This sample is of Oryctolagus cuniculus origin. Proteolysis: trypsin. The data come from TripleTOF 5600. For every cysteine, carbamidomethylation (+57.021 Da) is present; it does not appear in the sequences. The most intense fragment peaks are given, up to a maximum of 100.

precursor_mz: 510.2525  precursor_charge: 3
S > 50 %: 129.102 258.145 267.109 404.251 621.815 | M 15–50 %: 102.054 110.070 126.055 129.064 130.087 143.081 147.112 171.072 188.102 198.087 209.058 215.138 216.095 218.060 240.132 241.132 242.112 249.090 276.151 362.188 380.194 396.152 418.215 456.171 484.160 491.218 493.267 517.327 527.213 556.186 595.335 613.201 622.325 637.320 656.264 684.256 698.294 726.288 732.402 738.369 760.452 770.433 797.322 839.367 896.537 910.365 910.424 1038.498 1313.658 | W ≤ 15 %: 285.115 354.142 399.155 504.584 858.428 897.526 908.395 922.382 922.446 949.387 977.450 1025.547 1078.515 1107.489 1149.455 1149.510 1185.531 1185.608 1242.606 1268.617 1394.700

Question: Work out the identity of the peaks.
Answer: 147.112: y1 +K, 276.151: y2 +E, 404.251: y3 +K, 517.327: y4 +L, 896.537: y7 +HEL, 1025.547: y8 +E, 1185.608: y9 +C, 1242.606: y10 +G, 621.815: y10^2, 1313.658: y11 +A, 216.095: b2 +NT, 129.102: y1-18, 130.087: y1-17, 258.145: y2-18, 198.087: b2-18, 1107.489: b10-18, 188.102: a2, 504.584: prec-17^3, 484.160: internal GCEH, 102.054: immonium E, 110.070: immonium H

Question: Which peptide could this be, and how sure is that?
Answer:
1) NTAGCEHELLKEK - 99%

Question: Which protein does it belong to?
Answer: Cysteine rich secretory protein 2 (CRISP2, G1TFA5), residues 225 to 237.

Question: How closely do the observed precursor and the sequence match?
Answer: With a calculated m/z of 510.2523, the error comes to +0.3 ppm.

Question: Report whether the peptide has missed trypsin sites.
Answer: The peptide has 1, after K11.